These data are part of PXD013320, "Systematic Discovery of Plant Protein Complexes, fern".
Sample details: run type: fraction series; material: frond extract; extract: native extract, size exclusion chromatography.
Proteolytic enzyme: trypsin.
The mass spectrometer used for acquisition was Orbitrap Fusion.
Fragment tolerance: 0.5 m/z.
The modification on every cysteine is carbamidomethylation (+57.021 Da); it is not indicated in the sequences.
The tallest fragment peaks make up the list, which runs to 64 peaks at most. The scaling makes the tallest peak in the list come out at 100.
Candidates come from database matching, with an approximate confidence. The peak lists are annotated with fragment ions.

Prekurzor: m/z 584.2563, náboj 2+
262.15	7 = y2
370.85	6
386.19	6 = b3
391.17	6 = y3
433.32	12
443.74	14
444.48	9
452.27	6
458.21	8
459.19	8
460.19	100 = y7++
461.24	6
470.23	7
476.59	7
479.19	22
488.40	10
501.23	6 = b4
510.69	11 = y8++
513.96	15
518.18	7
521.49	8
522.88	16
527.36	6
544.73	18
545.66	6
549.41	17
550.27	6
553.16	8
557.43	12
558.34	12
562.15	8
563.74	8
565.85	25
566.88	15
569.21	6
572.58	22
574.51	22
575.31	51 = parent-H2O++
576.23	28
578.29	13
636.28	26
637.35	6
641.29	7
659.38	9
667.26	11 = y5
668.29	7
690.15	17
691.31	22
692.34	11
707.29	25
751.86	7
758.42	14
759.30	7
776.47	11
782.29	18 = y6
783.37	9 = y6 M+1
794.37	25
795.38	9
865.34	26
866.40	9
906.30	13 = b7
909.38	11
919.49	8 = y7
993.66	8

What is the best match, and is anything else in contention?
FTHDFEESR [0.99]

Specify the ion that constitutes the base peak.
m/z 460.19 is y7++: the last 7 residues (HDFEESR), charge 2+.

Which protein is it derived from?
Glutathione reductase (KP509_03G088400, A0A8T2V5W3), residues 144 to 152.